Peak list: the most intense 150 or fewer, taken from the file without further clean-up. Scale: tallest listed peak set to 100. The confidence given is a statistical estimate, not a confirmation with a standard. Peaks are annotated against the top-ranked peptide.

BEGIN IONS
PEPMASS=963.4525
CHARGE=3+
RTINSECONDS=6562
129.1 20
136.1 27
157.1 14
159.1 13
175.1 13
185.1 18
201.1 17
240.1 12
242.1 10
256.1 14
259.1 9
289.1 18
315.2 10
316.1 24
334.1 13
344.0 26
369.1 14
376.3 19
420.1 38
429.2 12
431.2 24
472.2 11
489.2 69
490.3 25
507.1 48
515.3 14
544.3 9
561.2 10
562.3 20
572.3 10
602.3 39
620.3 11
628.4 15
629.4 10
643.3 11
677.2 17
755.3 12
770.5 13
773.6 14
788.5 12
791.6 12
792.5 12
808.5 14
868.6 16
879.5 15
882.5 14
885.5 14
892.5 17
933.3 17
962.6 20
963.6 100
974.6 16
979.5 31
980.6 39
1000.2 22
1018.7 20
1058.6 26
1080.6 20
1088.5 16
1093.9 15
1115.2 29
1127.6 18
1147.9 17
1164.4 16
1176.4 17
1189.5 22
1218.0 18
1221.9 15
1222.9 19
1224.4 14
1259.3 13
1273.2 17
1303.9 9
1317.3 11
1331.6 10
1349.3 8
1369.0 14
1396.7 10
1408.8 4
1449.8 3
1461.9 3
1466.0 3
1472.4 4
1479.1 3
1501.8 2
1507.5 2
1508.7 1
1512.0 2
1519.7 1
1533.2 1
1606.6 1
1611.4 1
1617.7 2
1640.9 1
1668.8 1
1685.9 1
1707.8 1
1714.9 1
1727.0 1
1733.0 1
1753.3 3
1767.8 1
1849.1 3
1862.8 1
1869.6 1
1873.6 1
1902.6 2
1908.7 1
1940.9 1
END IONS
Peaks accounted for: a2 or y1-H2O 157.1; y1 175.1; b2 185.1; b3 256.1; a4 315.2; y4 515.3; b6 561.2; y5 643.3; b8-H2O 755.3; y8 974.6; y18++ 1058.6; a11 1088.5; y19++ 1115.2; y20++ 1164.4; y10 1189.5; y21++ 1221.9; y23++ 1317.3
Proposed sequence: PSASCDVLLDDIEDIISQEDSKPQDR
Confidence: 0.90
PTMs: none | Molecular formula: C119H194N32O49S | Theoretical neutral mass: 2887.3393 Da | Source protein: Threonylcarbamoyladenosine tRNA methylthiotransferase (Cdkal1, Q91WE6) | Species: Mus musculus | Measured neutral mass: 2887.336 Da | Order not fixed by the main ion series: P1-S2, S4-C5, L9-I16, S17-Q18, E19-S21, P23-D25

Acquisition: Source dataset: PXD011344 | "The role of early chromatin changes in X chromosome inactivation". The sample originates from Mus musculus. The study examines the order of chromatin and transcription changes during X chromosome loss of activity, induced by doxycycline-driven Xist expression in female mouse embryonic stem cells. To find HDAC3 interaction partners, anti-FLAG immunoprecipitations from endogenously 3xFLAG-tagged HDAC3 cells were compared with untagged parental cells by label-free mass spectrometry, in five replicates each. Recorded for this sample: strain: TX1072 female embryonic stem cell line or derived clone; material: embryonic stem cell nuclear extract; extract: anti-FLAG immunoprecipitation, on-bead digest. The proteins were cleaved with trypsin. The measurements used Orbitrap Fusion as the mass spectrometer and HCD for fragmentation. MS2 resolution: low (0.5 m/z tolerance).